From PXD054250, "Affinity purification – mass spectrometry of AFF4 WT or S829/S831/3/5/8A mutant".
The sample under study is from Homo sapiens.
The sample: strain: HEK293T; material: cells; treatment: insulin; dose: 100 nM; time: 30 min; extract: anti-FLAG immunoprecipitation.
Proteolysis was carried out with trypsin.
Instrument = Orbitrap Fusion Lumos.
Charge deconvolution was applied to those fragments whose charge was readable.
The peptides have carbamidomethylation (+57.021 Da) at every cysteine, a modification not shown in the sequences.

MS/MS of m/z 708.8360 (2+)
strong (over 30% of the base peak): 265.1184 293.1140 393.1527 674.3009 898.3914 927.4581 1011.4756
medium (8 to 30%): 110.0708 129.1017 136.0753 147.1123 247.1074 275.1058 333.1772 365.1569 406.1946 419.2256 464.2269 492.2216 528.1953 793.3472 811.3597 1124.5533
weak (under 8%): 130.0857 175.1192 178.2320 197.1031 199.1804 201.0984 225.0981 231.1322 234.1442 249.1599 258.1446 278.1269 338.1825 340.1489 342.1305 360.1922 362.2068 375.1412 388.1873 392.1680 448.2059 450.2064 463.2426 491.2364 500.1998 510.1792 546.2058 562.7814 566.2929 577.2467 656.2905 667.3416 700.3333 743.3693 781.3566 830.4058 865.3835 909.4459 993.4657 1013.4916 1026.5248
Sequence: EYILSHPEDGEK, probability 99%
Formula: C62H93N15O23
Calculated mass: 1415.6569 Da
Precursor mass error: +0.4 ppm
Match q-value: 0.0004
Taxon: Homo sapiens
Observed mass: 1415.657 Da
Ions assigned:
674.3009,y6
293.1140,b2
265.1184,a2
1011.4756,y9
898.3914,y8
275.1058,b2-H2O
110.0708,Imm-H
1124.5533,y10
811.3597,y7
406.1946,b3
147.1123,y1
333.1772,y3
528.1953,int(PEDGE)
136.0753,Imm-Y
793.3472,y7-H2O
129.1017,y1-H2O
225.0981,int(SH)
130.0857,y1-NH3
656.2905,y6-H2O
448.2059,y4
577.2467,y5
342.1305,int(PED)
993.4657,y9-H2O
197.1031,int(SH-CO)
338.1825,int(LSH)
388.1873,b3-H2O
258.1446,y2-H2O
743.3693,b6
562.7814,y10^2